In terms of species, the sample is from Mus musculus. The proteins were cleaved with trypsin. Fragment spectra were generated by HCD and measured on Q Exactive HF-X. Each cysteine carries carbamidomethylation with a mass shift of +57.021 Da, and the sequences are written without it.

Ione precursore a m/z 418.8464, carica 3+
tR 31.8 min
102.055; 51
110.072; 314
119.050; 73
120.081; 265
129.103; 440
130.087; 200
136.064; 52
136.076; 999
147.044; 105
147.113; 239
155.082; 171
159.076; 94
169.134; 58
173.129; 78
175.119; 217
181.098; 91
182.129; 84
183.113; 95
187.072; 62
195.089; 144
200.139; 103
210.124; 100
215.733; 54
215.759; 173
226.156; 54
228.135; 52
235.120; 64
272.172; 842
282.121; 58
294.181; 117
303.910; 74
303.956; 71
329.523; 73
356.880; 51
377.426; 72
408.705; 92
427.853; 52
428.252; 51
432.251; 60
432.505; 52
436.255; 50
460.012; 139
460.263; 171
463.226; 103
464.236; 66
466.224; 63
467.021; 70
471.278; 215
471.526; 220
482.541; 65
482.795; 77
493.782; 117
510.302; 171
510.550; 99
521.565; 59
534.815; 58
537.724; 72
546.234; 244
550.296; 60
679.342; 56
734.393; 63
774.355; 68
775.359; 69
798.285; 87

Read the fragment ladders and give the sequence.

Converting the precursor at m/z 418.8464 (3+) to neutral mass gives 1253.517 Da.

y series, read from the C-terminus, beginning at water plus a proton (19.018):
y1 147.113: +128.095 = K
y2 294.181: +147.068 = F
y4 436.255: +142.074 = a mass that would fit A + A
y5 550.296: +114.041 = N
y6 679.342: +129.046 = E
Last y ion to whole peptide (MH+): 575.18 = a gap (residues unknown)

Sequence with mass gaps: (575.18 Da)EN(142.074 Da)FK.

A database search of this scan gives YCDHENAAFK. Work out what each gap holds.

- YC[Carbamidomethyl]DH: calculated 575.180, observed 575.18
- AA: calculated 142.074, observed 142.074
The whole peptide comes to 1253.514 Da, against 1253.517 measured.

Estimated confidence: 99%
Marked peaks: 102.055: Imm-E, 110.072: Imm-H, 120.081: Imm-F, 129.103: y1-H2O, 130.087: y1-NH3, 136.076: Imm-Y, 147.113: y1, 183.113: y3^2+, 294.181: y2, 408.705: y7^2+, 436.255: y4, 466.224: y8^2+, 537.724: y9-NH3^2+, 546.234: y9^2+, 550.296: y5, 679.342: y6